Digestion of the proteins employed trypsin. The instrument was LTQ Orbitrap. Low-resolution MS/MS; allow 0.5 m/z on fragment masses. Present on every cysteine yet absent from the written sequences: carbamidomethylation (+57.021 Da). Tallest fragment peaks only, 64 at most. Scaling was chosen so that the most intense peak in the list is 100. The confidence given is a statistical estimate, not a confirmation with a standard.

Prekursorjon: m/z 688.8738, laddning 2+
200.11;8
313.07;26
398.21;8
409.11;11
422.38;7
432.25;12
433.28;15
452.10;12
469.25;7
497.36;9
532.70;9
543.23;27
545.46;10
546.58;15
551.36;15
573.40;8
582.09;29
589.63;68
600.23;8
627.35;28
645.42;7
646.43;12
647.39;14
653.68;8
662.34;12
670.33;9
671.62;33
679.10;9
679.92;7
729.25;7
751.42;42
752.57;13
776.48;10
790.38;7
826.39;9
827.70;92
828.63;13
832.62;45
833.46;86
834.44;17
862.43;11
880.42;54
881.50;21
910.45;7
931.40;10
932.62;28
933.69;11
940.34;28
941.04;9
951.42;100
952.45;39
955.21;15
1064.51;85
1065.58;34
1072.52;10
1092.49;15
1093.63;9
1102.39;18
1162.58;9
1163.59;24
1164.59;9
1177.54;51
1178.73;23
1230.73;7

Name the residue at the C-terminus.
K, lysine.

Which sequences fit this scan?
AQILAEAEEFKK
Reliability: 99%

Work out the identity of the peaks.
200.11: b2
313.07: b3
398.21: a4
409.11: b4-NH3
422.38: y3
469.25: a5
497.36: b5
532.70: y9(2+)
551.36: y4
589.63: y10(2+)
662.34: y5-H2O
751.42: y6
752.57: y6 M+1
826.39: b8
880.42: y7
881.50: y7 M+1
951.42: y8
952.45: y8 M+1
1064.51: y9
1065.58: y9 M+1
1102.39: b10
1177.54: y10
1178.73: y10 M+1
1230.73: b11

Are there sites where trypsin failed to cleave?
It contains 1, located after K11.

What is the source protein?
Clathrin light chain 1 (Os04g0679100, Q7XKE9), residues 135 to 146.

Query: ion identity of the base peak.
The peak at m/z 951.42 is assigned to y8, which represents the last 8 residues (AEAEEFKK), charge 1+.